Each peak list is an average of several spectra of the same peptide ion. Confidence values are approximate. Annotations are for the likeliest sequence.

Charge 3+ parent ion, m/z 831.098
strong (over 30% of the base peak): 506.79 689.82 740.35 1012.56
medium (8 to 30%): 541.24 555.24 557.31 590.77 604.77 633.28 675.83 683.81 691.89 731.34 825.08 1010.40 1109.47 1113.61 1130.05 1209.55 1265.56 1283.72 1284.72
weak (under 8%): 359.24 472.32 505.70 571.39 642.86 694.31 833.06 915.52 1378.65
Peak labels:
359.24  y3+
472.32  y4+
505.70  b11++
506.79  y9++
555.24  b12++
557.31  y10++
571.39  y5+
604.77  b13++
633.28  b14++
689.82  b15++
691.89  y13++
694.31  b7+
731.34  b16-H2O++
740.35  b16++
825.08  p-H2O+++
915.52  y8+
1010.40  b11+
1012.56  y9+
1109.47  b12+
1113.61  y10+
1265.56  b14+
1283.72  y12+
1284.72  y12+ iso1
1378.65  b15+
Shortlist:
1) GHAEGELDGSGVVGLTPTDQVLLAR (prob. 90%)
PTMs: none
Theoretical neutral mass: 2490.2714 Da
Share of listed intensity explained: 87%
Order not shown by the fragments: G1-L7, D8-G11, T18-Q20, L23-R25

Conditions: The sample was obtained from Zea mays. Fragmentation mode: CID.